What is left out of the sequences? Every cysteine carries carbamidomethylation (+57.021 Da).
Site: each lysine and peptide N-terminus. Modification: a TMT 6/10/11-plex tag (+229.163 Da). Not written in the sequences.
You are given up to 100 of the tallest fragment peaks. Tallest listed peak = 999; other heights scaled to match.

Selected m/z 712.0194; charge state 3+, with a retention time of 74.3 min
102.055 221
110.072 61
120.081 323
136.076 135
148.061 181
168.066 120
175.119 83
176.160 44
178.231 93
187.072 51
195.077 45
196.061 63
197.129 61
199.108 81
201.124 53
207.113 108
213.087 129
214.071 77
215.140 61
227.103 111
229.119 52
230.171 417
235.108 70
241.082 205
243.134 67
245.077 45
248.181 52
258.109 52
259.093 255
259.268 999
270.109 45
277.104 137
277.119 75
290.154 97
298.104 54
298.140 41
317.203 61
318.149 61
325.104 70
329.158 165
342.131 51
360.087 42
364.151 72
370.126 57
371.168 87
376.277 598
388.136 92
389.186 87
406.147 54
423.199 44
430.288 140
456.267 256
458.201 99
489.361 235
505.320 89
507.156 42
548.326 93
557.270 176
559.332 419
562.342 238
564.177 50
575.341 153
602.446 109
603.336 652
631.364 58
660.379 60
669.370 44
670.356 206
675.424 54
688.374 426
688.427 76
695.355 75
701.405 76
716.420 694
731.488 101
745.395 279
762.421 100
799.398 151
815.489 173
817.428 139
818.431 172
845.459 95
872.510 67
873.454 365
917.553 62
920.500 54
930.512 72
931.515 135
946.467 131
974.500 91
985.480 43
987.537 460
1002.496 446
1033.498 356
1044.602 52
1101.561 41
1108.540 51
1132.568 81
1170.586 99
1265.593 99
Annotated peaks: y1 +R 175.119 | y3 +GN(-nh3) 329.158 | y4 +E 458.201 | y5 +V 557.270 | y6 +I 670.356 | y7 +E 799.398 | y8 +F 946.467 | y9 +S 1033.498 | y10 +V 1132.568 | b1 +S 317.203 | b2 +L 430.288 | b3 +E 559.332 | b4 +E 688.374 | b5 +G 745.395 | b6 +Q 873.454 | b7 +E 1002.496 | b8 +V 1101.561 | b7-NH3 985.480 | b9-H2O 1170.586 | a4 660.379 | a6 845.459 | a7 974.500 | internal SFE 364.151 | imm. E 102.055 | imm. F 120.081 | tag ion 230.171
Candidate: SLEEGQEVSFEIVEGN(-nh3)R
Confidence: 70%

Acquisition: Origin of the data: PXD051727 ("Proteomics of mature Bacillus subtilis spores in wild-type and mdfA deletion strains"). The sample was sourced from Bacillus subtilis PY79. The sample: strain: PY79; material: mature spores; extract: high pH reversed-phase peptide fraction; fraction: 1. The protease here was trypsin. MS/MS acquired on Orbitrap Fusion.